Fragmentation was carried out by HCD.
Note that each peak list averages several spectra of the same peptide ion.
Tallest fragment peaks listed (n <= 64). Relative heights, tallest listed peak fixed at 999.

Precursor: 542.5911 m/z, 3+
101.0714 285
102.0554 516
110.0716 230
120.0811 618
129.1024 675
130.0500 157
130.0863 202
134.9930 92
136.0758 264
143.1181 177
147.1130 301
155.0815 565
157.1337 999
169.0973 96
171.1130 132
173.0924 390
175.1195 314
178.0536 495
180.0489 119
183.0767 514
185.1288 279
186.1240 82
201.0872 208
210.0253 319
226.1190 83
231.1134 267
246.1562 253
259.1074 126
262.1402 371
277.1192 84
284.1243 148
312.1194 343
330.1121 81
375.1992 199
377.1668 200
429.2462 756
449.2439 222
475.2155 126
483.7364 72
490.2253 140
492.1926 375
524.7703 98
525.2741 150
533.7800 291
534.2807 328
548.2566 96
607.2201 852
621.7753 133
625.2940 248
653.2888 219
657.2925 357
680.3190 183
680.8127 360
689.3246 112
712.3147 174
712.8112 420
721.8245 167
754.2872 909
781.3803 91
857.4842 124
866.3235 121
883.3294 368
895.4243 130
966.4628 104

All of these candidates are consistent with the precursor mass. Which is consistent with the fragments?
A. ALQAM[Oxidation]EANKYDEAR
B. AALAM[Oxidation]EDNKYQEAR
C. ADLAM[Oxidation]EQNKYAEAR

A (ALQAM[Oxidation]EANKYDEAR). A count of matched b and y ions gives 13 for A, 3 for B and 3 for C.

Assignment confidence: 99%
Assignments: {"175.1195": "y1", "246.1562": "y2", "375.1992": "y3", "490.2253": "y4", "653.2888": "y5", "781.3803": "y6", "895.4243": "y7", "966.4628": "y8", "483.7364": "y8^2", "548.2566": "y9^2", "621.7753": "y10^2", "657.2925": "y11^2", "185.1288": "b2", "625.2940": "y11-64^2", "712.3147": "y12-18^2", "712.8112": "y12-17^2", "157.1337": "a2", "101.0714": "Q immonium", "102.0554": "E immonium", "136.0758": "Y immonium"}